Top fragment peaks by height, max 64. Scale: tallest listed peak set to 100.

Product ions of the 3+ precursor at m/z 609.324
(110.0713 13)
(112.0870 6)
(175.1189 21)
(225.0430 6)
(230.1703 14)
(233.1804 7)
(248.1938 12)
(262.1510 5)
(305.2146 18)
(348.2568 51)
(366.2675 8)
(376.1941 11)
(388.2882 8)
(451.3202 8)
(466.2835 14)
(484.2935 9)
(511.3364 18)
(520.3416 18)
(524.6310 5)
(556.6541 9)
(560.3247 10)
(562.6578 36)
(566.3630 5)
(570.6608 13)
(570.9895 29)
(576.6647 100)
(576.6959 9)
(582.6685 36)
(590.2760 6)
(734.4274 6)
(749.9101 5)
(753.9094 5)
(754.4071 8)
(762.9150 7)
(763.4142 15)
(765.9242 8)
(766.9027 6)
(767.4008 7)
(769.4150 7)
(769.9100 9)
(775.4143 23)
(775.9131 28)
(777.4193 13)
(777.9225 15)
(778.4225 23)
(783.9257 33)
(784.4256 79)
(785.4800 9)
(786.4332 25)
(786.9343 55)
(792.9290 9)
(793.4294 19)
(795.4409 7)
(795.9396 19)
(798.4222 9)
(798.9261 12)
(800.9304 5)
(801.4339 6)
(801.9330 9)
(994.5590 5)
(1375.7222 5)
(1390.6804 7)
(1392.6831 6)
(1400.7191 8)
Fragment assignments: 112.0870 -> R-17 immonium, 175.1189 -> y1, 262.1510 -> y2, 305.2146 -> whole tag, 376.1941 -> y3, 576.6647 -> precursor-98^3+, 734.4274 -> b4-98, 994.5590 -> y6
Match: (tmtpro)-FRGS(ph)GK(tmtpro)ENSR (90%)
Modifications: a TMTpro tag on the N-terminus, phosphorylation on S4 and a TMTpro tag on K6
Formula: C62[13C]14H127N20[15N]4O25P
From protein: Palmitoyl thioesterase CPT1C (CPT1C, Q8TCG5)
Location: 772-781
Species: Homo sapiens
Observed mass: 1824.950 Da

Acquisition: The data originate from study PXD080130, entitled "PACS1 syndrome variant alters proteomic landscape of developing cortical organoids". This sample is of Homo sapiens origin. Organoids were sonicated and digested with trypsin on S-Traps, then labelled in five TMTpro 16-plexes with a pooled reference channel. Peptides were split for high-pH reverse-phase fractionation (8 fractions) and Fe-NTA phosphopeptide enrichment (5 fractions), then analysed on an Orbitrap Fusion Lumos. The sample: material: cortical organoids. The proteins were cleaved with trypsin. The instrument in this experiment was Orbitrap Fusion Lumos; ions were fragmented by HCD.